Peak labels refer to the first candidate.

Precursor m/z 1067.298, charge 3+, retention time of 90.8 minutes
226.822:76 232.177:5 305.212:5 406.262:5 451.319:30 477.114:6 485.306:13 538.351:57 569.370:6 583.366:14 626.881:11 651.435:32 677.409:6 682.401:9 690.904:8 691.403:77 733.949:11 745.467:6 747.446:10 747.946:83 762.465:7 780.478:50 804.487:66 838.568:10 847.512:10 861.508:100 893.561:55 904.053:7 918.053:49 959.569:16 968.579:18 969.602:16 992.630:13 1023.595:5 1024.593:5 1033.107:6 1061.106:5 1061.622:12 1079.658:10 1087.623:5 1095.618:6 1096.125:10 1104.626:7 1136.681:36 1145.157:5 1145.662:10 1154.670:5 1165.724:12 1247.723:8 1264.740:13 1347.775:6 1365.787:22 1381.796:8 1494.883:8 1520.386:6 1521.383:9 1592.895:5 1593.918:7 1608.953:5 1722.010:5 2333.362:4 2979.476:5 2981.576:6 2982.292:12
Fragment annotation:
451.319 → y1+
538.351 → y2+
651.435 → y3+
780.478 → y4+
893.561 → y5+
992.630 → y6+
1079.658 → y7+
1136.681 → y8+
1264.740 → y9+
1365.787 → y10+
406.262 → b1+
838.568 → b2+
969.602 → b3+
485.306 → b3++
1165.724 → b5+
583.366 → b5++
626.881 → b6++
1381.796 → b7+
691.403 → b7++
1494.883 → b8+
747.946 → b8++
804.487 → b9++
1722.010 → b10+
861.508 → b10++
918.053 → b11++
968.579 → b12++
1061.106 → b14++
1104.626 → b15++
762.465 → y4-H2O+
1247.723 → y9-NH3+
1347.775 → y10-H2O+
682.401 → b7-H2O++
959.569 → b12-H2O++
1023.595 → b13-H2O++
1095.618 → b15-H2O++
1096.125 → b15-NH3++
1145.157 → b16-H2O++
1061.622 → prec-NH3+++
305.212 → intact tag
1145.662 → b16-H2O++ isotope
Assignment: [TMTpro]-TK[TMTpro]MPVSELLNLTQGSVIELSK[TMTpro]
Match confidence: confident, 99%
Next best: none close
Mods: a TMTpro tag on the N-terminus, a TMTpro tag on K2 and a TMTpro tag on K21
Elemental formula: C124[13C]21H250N28[15N]6O42S
Theoretical neutral mass: 3198.8719 Da
Share of listed intensity explained: 80%
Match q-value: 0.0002
From protein: Flagellar motor switch protein FliN (fliN, Q6MI47)
Position in protein: 57-77
Organism: Bdellovibrio bacteriovorus
Neutral mass: 3198.872 Da

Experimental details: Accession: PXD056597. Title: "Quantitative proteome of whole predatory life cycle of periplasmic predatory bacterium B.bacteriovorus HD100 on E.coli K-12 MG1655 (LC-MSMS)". Sample from Bdellovibrio bacteriovorus HD100. Sample details: strain: HD100 and K-12 MG1655; material: cell pellet; genotype: wild type; medium: Ca/HEPES buffer. Enzymatic digestion was performed using trypsin. Which instrument? Orbitrap Fusion Lumos.